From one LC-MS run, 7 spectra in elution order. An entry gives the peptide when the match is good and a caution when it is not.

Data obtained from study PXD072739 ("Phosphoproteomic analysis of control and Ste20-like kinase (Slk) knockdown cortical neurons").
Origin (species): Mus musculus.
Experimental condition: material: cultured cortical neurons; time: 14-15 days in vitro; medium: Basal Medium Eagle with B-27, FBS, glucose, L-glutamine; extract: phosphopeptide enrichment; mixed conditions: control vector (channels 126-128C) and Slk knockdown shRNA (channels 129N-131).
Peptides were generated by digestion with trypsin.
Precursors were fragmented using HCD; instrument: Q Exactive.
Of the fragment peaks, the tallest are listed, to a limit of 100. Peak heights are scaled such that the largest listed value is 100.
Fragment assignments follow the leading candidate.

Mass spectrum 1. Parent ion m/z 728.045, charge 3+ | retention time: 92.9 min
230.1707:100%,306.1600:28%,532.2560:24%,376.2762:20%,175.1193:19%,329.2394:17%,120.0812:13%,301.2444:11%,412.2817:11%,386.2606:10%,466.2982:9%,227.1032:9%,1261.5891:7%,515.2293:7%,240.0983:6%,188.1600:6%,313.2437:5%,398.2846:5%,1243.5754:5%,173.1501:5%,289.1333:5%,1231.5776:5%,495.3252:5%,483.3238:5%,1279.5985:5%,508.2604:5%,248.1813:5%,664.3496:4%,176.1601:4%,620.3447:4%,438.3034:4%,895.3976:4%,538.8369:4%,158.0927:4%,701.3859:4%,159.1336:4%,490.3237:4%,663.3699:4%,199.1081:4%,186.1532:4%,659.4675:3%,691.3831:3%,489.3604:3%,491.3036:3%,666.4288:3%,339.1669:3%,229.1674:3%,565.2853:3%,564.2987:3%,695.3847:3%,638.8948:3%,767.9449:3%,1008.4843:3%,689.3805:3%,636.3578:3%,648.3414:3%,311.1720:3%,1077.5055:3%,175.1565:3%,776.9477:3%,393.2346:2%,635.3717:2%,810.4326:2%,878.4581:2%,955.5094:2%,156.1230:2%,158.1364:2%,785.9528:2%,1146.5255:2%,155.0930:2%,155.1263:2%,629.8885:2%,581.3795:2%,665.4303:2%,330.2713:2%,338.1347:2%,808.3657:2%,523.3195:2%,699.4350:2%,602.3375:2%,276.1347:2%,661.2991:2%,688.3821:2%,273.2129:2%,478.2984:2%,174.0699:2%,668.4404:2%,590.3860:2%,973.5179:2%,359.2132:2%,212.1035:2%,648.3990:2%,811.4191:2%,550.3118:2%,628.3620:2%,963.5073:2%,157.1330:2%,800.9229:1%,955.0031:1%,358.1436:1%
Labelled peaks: 175.1193 = y1 +R, 306.1600 = y2 +M, 532.2560 = y4 +PE, 661.2991 = y5 +E, 808.3657 = y6 +F, 895.3976 = y7 +S, 1008.4843 = y8 +L, 329.2394 = b1 +[+229.1629]-V, 466.2982 = b2 +H, 412.2817 = b3++ +K[+229.1629], 158.0927 = y1-NH3, 289.1333 = y2-NH3, 515.2293 = y4-NH3, 1077.5055 = y9-H2O, 1261.5891 = y11-H3PO4, 878.4581 = y13-H3PO4++, 538.8369 = b6-H3PO4++, 638.8948 = b8-H3PO4++, 776.9477 = b10-H3PO4++, 955.5094 = b13-H3PO4++, 301.2444 = a1, 438.3034 = a2, 695.3847 = prec-H3PO4+++, 358.1436 = internal PEM, 120.0812 = imm. F, 230.1707 = intact tag
Leading candidate: [+229.1629]-VHK[+229.1629]PS[+79.9663]SLSFEPEMR
Match probability: 55%
Runners-up: [+229.1629]-VHK[+229.1629]PSS[+79.9663]LSFEPEMR (45%)
Localization is not certain.
Precursor neutral mass: 2181.113 Da

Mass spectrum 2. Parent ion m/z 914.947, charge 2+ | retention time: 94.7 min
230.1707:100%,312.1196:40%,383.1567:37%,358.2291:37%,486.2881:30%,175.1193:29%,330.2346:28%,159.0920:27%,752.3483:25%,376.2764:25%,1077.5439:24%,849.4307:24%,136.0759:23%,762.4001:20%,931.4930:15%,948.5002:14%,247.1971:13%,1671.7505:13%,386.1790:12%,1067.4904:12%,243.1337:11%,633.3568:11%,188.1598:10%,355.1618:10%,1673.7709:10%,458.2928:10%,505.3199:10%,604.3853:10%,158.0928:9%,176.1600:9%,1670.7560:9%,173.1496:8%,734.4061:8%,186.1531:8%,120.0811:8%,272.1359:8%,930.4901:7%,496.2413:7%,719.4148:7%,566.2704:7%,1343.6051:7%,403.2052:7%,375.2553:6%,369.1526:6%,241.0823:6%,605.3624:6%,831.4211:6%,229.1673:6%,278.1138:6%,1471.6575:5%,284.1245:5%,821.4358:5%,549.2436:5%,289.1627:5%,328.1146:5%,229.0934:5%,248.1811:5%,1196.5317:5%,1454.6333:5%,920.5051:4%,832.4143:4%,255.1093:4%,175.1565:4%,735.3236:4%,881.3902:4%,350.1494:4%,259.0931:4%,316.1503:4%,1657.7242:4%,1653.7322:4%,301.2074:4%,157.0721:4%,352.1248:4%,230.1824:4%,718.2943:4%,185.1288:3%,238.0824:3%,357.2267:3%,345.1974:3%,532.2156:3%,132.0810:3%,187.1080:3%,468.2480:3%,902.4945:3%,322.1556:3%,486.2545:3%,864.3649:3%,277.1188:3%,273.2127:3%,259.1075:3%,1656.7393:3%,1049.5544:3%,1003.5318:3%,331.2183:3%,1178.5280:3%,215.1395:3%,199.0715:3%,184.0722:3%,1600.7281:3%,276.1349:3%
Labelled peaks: 175.1193 = y1 +R, 289.1627 = y2 +N, 403.2052 = y3 +N, 566.2704 = y4 +Y, 752.3483 = y5 +W, 881.3902 = y6 +E, 1067.4904 = y8 +SV, 1196.5317 = y9 +E, 1343.6051 = y10 +F, 1471.6575 = y11 +Q, 358.2291 = b1 +[+229.1629]-Q, 486.2881 = b2 +Q, 633.3568 = b3 +F, 762.4001 = b4 +E, 849.4307 = b5 +S, 948.5002 = b6 +V, 1077.5439 = b7 +E, 158.0928 = y1-NH3, 272.1359 = y2-NH3, 386.1790 = y3-NH3, 549.2436 = y4-NH3, 735.3236 = y5-NH3, 864.3649 = y6-NH3, 1178.5280 = y9-H2O, 1454.6333 = y11-NH3, 831.4211 = b5-H2O, 930.4901 = b6-H2O, 330.2346 = a1, 458.2928 = a2, 605.3624 = a3, 734.4061 = a4, 821.4358 = a5, 920.5051 = a6, 1049.5544 = a7, 187.1080 = internal SV, 229.0934 = internal NN, 259.1075 = internal FE-H2O, 276.1349 = internal QF, 277.1188 = internal FE, 278.1138 = internal YN, 316.1503 = internal ESV, 322.1556 = internal WY-CO, 350.1494 = internal WY, 120.0811 = imm. F, 136.0759 = imm. Y, 159.0920 = imm. W, 230.1707 = intact tag
Leading candidate: [+229.1629]-QQFESVEWYNNR
Match probability: 99%
Matched intensity: 60%; Precursor neutral mass: 1827.879 Da

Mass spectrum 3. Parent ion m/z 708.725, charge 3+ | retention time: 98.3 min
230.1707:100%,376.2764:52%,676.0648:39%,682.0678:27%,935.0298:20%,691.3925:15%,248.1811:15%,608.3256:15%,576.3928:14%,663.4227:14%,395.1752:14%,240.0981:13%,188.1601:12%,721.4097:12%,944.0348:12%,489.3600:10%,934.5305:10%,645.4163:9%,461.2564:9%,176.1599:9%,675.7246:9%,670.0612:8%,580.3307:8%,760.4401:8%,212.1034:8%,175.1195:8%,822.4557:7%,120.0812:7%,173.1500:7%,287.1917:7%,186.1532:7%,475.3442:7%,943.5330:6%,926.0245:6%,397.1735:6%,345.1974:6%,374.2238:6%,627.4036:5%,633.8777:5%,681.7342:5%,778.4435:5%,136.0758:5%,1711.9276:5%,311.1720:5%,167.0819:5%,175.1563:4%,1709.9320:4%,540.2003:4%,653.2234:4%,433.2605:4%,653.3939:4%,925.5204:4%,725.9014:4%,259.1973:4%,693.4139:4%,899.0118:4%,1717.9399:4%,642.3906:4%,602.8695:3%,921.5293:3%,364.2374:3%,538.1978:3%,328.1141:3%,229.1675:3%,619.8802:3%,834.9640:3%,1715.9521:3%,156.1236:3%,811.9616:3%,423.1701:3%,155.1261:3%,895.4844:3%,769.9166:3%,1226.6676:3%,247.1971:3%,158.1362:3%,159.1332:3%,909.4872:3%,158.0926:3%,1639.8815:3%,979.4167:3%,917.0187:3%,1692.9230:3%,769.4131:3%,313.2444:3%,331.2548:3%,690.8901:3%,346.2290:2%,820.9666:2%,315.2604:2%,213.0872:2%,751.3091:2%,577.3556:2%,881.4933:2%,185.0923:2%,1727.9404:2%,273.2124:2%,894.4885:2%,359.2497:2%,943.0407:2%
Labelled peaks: 376.2764 = y1 +K[+229.1629], 489.3600 = y2 +L, 576.3928 = y3 +S, 287.1917 = b1 +[+229.1629]-G, 374.2238 = b2 +S, 461.2564 = b3 +S, 608.3256 = b4 +F, 721.4097 = b5 +L, 822.4557 = b6 +T, 909.4872 = b7 +S, 633.8777 = b8++ +K[+229.1629], 691.3925 = b9++ +D, 359.2497 = y1-NH3, 645.4163 = y4-H3PO4, 760.4401 = y5-H3PO4, 602.8695 = y7-H3PO4++, 653.3939 = y8-H3PO4++, 725.9014 = b10-H3PO4++, 769.4131 = b11-H3PO4++, 259.1973 = a1, 346.2290 = a2, 433.2605 = a3, 580.3307 = a4, 693.4139 = a5, 881.4933 = a7, 676.0648 = prec-H3PO4+++, 120.0812 = imm. F, 230.1707 = intact tag, 769.9166 = b11-H3PO4++ isotope
Leading candidate: [+229.1629]-GSSFLTSK[+229.1629]DS[+79.9663]SLK[+229.1629]
Match probability: 90%
Runners-up: [+229.1629]-GSSFLTS[+79.9663]K[+229.1629]DSSLK[+229.1629] (5%)
Localization is not certain.
Matched intensity: 49%; Precursor neutral mass: 2123.153 Da

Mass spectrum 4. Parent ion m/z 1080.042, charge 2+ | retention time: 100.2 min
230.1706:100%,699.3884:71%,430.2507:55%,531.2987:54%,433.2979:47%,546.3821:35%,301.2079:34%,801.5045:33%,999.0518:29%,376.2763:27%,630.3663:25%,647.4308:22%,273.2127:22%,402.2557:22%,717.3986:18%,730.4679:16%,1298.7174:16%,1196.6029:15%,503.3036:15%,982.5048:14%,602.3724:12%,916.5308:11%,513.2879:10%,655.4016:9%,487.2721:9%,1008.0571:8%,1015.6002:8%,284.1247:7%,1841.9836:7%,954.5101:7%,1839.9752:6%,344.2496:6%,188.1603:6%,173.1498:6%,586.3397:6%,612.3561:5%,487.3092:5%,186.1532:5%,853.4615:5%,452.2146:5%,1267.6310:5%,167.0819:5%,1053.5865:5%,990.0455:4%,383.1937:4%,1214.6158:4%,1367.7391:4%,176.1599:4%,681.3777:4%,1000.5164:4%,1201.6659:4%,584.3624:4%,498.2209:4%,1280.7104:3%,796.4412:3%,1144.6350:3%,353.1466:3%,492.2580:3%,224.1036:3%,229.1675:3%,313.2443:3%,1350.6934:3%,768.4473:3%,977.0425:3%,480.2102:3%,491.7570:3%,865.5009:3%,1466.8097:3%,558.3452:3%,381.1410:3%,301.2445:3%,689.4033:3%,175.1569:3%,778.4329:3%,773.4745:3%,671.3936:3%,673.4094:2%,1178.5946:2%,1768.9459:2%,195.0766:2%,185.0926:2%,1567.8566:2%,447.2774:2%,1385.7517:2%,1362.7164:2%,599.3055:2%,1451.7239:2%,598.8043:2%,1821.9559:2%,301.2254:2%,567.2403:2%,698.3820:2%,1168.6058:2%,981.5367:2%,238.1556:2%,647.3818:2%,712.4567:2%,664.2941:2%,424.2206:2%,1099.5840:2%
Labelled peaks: 376.2763 = y1 +K[+229.1629], 433.2979 = y2 +G, 546.3821 = y3 +L, 647.4308 = y4 +T, 865.5009 = y6 +AM[+15.9949], 1362.7164 = y11, 301.2079 = b1 +[+229.1629]-A, 430.2507 = b2 +E, 531.2987 = b3 +T, 630.3663 = b4 +V, 730.4679 = y5-CH4SO, 801.5045 = y6-CH4SO, 916.5308 = y7-CH4SO, 1015.6002 = y8-CH4SO, 1201.6659 = y10-CH4SO, 1298.7174 = y11-CH4SO, 513.2879 = b3-H2O, 612.3561 = b4-H2O, 699.3884 = b5-H3PO4, 796.4412 = b6-H3PO4, 853.4615 = b7-H3PO4, 982.5048 = b8-H3PO4, 1196.6029 = b10-H3PO4, 1267.6310 = b11-H3PO4, 273.2127 = a1, 402.2557 = a2, 503.3036 = a3, 602.3724 = a4, 284.1247 = internal PGE, 383.1937 = internal PGEV, 498.2209 = internal PGEVD, 230.1706 = intact tag
Leading candidate: [+229.1629]-AETVS[+79.9663]PGEVDAM[+15.9949]TLGK[+229.1629]
Match probability: 99%
Matched intensity: 72%; Precursor neutral mass: 2158.069 Da

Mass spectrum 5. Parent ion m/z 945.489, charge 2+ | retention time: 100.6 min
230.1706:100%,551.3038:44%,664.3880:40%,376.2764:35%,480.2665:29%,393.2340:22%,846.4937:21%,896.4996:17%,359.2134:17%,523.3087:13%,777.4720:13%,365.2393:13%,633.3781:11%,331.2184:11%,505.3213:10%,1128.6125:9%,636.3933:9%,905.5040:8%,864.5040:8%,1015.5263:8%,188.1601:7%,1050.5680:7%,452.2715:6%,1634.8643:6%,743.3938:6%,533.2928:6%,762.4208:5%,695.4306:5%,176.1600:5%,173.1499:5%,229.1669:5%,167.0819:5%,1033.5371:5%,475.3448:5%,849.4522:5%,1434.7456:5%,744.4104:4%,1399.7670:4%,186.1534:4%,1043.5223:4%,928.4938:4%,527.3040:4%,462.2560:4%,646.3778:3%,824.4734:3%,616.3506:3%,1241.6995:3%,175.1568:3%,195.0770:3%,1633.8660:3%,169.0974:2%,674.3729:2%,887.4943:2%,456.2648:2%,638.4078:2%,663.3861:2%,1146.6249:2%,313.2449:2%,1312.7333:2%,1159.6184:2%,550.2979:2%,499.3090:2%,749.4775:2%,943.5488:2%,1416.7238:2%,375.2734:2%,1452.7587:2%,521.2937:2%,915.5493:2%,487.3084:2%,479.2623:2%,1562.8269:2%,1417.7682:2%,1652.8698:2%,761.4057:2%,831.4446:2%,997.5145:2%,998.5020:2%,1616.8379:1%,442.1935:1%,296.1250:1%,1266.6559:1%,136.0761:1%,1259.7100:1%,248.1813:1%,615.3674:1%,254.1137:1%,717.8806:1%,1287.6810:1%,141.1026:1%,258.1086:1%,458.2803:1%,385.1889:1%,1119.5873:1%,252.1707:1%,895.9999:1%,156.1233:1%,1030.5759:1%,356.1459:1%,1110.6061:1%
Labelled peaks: 376.2764 = y1 +K[+229.1629], 505.3213 = y2 +E, 633.3781 = y3 +Q, 762.4208 = y4 +E, 849.4522 = y5 +S, 393.2340 = b1 +[+229.1629]-Y, 480.2665 = b2 +S, 551.3038 = b3 +A, 664.3880 = b4 +L, 777.4720 = b5 +L, 487.3084 = y2-H2O, 615.3674 = y3-H2O, 616.3506 = y3-NH3, 744.4104 = y4-H2O, 831.4446 = y5-H2O, 928.4938 = y6-H2O, 1015.5263 = y7-H3PO4, 1128.6125 = y8-H3PO4, 1241.6995 = y9-H3PO4, 1312.7333 = y10-H3PO4, 1399.7670 = y11-H3PO4, 462.2560 = b2-H2O, 533.2928 = b3-H2O, 646.3778 = b4-H2O, 846.4937 = b6-H3PO4, 943.5488 = b7-H3PO4, 1030.5759 = b8-H3PO4, 1159.6184 = b9-H3PO4, 1287.6810 = b10-H3PO4, 1416.7238 = b11-H3PO4, 365.2393 = a1, 452.2715 = a2, 523.3087 = a3, 636.3933 = a4, 749.4775 = a5, 896.4996 = prec-H3PO4++, 258.1086 = internal EQ, 442.1935 = internal PSEQ, 136.0761 = imm. Y, 230.1706 = intact tag
Leading candidate: [+229.1629]-YSALLS[+79.9663]PSEQEK[+229.1629]
Match probability: 70%
Runners-up: [+229.1629]-YSALLSPS[+79.9663]EQEK[+229.1629] (30%)
Localization is not certain.
Precursor neutral mass: 1888.963 Da

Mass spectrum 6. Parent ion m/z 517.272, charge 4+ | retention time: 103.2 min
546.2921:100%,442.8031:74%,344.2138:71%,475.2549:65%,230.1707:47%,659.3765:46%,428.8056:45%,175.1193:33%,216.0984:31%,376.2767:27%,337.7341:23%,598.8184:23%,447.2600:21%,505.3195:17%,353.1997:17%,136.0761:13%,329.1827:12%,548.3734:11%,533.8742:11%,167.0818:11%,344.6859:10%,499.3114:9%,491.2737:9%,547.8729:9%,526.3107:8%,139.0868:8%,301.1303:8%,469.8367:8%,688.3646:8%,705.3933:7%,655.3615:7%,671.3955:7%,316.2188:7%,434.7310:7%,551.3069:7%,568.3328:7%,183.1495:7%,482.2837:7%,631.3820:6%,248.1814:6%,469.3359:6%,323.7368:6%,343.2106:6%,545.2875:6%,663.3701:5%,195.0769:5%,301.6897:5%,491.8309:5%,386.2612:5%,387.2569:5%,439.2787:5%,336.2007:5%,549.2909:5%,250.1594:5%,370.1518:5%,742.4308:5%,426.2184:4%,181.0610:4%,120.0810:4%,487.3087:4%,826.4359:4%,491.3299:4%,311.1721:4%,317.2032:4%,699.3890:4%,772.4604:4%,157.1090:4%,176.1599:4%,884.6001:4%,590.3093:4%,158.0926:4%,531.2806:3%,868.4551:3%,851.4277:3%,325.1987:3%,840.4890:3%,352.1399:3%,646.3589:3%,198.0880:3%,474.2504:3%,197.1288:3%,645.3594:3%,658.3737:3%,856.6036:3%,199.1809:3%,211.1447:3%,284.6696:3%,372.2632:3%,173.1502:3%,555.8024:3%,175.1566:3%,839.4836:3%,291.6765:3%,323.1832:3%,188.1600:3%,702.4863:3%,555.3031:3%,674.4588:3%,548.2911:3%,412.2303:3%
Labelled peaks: 175.1193 = y1 +R, 499.3114 = y4 +PAR, 250.1594 = y4++, 531.2806 = y13+++, 344.2138 = b1 +[+229.1629]-N, 475.2549 = b2 +M, 546.2921 = b3 +A, 659.3765 = b4 +L, 772.4604 = b5 +L, 157.1090 = y1-H2O, 158.0926 = y1-NH3, 482.2837 = y4-NH3, 568.3328 = y5-H3PO4, 284.6696 = y5-H3PO4++, 705.3933 = y6-H3PO4, 353.1997 = y6-H3PO4++, 868.4551 = y7-H3PO4, 434.7310 = y7-H3PO4++, 491.2737 = y8-H3PO4++, 555.3031 = y9-H3PO4++, 598.8184 = y10-H3PO4++, 655.3615 = y11-H3PO4++, 316.2188 = a1, 447.2600 = a2, 631.3820 = a4, 198.0880 = internal SQ-H2O, 216.0984 = internal SQ, 301.1303 = internal YH, 311.1721 = internal LSQ-H2O, 325.1987 = internal PAR, 329.1827 = internal LSQ, 136.0761 = imm. Y, 230.1707 = intact tag, 555.8024 = y9-H3PO4++ isotope
Leading candidate: [+229.1629]-NMALLSQLYHS[+79.9663]PARR
Match probability: 99%
Matched intensity: 55%; Precursor neutral mass: 2065.059 Da

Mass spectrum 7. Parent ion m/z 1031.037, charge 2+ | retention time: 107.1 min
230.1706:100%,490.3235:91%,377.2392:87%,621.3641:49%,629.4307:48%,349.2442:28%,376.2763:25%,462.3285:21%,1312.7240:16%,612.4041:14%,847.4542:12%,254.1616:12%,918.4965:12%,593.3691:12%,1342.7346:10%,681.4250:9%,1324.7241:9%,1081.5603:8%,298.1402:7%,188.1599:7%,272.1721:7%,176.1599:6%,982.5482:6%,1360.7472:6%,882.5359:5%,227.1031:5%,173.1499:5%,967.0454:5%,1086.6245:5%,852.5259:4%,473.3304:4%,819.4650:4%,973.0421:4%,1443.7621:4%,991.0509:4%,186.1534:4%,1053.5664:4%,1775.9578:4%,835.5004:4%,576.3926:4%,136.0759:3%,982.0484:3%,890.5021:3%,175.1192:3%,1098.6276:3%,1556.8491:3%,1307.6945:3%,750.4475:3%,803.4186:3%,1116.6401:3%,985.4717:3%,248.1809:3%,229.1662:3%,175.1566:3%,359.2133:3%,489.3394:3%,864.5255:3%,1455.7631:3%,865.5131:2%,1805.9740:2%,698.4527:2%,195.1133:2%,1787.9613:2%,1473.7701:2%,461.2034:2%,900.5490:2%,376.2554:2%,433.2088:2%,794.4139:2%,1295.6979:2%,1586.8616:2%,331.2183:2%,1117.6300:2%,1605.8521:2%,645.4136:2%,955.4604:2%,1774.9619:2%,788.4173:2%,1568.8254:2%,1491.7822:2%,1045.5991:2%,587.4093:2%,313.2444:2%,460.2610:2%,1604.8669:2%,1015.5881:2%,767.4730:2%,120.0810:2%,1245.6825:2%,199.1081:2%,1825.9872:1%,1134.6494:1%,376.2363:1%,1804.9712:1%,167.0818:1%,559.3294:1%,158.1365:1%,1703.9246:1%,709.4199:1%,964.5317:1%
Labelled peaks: 376.2763 = y1 +K[+229.1629], 629.4307 = y3 +PR, 377.2392 = b1 +[+229.1629]-F, 490.3235 = b2 +L, 621.3641 = b3 +M, 847.4542 = b5 +PE, 918.4965 = b6 +A, 1081.5603 = b7 +Y, 612.4041 = y3-NH3, 698.4527 = y4-H3PO4, 882.5359 = y6-H3PO4, 1045.5991 = y7-H3PO4, 1116.6401 = y8-H3PO4, 1245.6825 = y9-H3PO4, 1342.7346 = y10-H3PO4, 1473.7701 = y11-H3PO4, 1586.8616 = y12-H3PO4, 794.4139 = b12-H3PO4++, 349.2442 = a1, 462.3285 = a2, 593.3691 = a3, 819.4650 = a5, 890.5021 = a6, 1053.5664 = a7, 982.0484 = prec-H3PO4++, 199.1081 = internal PE-CO, 227.1031 = internal PE, 254.1616 = internal PR, 298.1402 = internal PEA, 461.2034 = internal PEAY, 120.0810 = imm. F, 136.0759 = imm. Y, 230.1706 = intact tag, 982.5482 = prec-H3PO4++ isotope
Leading candidate: [+229.1629]-FLMPEAYPSS[+79.9663]PRK[+229.1629]
Match probability: 95%
Matched intensity: 74%; Precursor neutral mass: 2060.059 Da